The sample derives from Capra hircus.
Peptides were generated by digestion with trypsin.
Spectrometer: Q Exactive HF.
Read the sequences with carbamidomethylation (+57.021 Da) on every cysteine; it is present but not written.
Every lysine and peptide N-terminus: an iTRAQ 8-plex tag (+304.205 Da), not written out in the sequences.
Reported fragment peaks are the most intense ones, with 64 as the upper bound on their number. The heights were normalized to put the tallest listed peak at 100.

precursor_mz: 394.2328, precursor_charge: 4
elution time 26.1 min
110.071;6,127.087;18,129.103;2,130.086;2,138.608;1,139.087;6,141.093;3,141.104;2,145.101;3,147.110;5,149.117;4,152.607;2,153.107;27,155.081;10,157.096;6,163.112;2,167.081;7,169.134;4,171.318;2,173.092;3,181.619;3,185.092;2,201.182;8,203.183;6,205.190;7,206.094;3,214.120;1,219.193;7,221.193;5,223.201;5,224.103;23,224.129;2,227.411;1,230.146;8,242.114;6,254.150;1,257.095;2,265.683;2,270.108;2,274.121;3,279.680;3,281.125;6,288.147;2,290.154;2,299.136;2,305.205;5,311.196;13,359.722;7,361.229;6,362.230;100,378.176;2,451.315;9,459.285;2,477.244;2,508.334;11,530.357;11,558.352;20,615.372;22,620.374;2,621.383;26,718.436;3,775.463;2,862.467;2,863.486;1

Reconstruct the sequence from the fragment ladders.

Taking the precursor at m/z 394.2328 with its charge of 4+, we get a neutral mass of 1572.902 Da.

For the y series, read from the C-terminus and start from water plus a proton (19.018):
y1 451.315: +432.297 = K(+304.21)
y2 508.334: +57.019 = G
y3 621.383: +113.049 = P(+15.99)
y4 718.436: +97.053 = P
y5 775.463: +57.027 = G
The gap from the last y ion to the whole peptide (MH+) is 798.45, which corresponds to an open gap

From the N-terminus, the b series, with one proton (1.007) as its origin:
b1 362.230: +361.223 = G with the terminal +304.21
b2 459.285: +97.055 = P
b3 558.352: +99.067 = V
b4 615.372: +57.020 = G

b 615.372 plus y 775.463 differs from the neutral mass plus two protons by 184.08 = a mass that would fit P + S

That gives GPVG[184.08 Da]GPP[+15.9949]GK; these steps do not settle the rest.

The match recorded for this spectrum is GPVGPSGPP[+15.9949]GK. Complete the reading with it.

PS weighs 184.085, for the gap of 184.08.
Peptide mass: 1572.909 Da (calculated).

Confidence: probable, 90%
Fragment annotation:
127.087 → GP-CO internal
129.103 → VG-CO internal
155.081 → GP internal
157.096 → VG internal
167.081 → PS-H2O internal
185.092 → PS internal
224.103 → GPS-H2O internal
242.114 → GPS internal
254.150 → PVG internal
311.196 → y3 2+
359.722 → y4 2+
362.230 → b1
451.315 → y1
459.285 → b2
508.334 → y2
530.357 → a3
558.352 → b3
615.372 → b4
621.383 → y3
718.436 → y4
775.463 → y5